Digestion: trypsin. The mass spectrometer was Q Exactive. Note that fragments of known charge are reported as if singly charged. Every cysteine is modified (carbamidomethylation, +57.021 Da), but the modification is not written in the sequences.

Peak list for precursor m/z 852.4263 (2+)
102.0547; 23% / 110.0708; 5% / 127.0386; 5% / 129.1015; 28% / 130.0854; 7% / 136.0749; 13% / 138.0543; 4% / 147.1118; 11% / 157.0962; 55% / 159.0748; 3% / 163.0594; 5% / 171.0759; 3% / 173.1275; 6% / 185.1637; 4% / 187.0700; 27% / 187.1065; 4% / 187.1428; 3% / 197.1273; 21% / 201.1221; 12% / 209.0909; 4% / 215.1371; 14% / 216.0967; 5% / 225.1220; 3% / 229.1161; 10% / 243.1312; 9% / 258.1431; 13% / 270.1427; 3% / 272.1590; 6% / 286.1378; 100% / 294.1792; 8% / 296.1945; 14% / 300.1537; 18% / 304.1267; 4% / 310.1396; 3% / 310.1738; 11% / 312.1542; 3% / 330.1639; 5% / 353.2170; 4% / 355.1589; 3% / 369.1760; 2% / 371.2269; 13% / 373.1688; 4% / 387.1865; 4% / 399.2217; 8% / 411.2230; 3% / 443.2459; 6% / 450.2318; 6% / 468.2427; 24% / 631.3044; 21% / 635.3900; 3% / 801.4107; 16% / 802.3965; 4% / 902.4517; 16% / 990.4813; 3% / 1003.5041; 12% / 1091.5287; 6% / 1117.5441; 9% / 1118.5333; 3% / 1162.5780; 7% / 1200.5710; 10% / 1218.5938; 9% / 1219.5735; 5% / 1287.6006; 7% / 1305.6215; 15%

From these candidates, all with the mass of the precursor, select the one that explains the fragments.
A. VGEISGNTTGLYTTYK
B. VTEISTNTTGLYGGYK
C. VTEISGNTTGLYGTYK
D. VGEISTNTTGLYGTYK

Choice D (VGEISTNTTGLYGTYK). The matched b and y ions number 8 for A, 6 for B, 13 for C and 15 for D.

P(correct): 99%
Peak assignments: [(147.1118, "y1"), (310.1738, "y2"), (411.2230, "y3"), (468.2427, "y4"), (631.3044, "y5"), (801.4107, "y7"), (902.4517, "y8"), (1003.5041, "y9"), (1117.5441, "y10"), (1218.5938, "y11"), (1305.6215, "y12"), (157.0962, "b2"), (286.1378, "b3"), (399.2217, "b4"), (802.3965, "b8"), (130.0854, "y1-NH3"), (450.2318, "y4-H2O"), (1219.5735, "b12-NH3"), (129.1015, "a2"), (258.1431, "a3"), (371.2269, "a4"), (159.0748, "internal TG"), (173.1275, "internal IS-CO"), (187.0700, "internal GE"), (201.1221, "internal IS"), (215.1371, "internal EI-CO"), (216.0967, "internal TN"), (225.1220, "internal EI-H2O"), (243.1312, "internal EI"), (272.1590, "internal TGL"), (300.1537, "internal GEI"), (312.1542, "internal EIS-H2O"), (330.1639, "internal EIS"), (387.1865, "internal GEIS"), (102.0547, "immonium E"), (136.0749, "immonium Y")]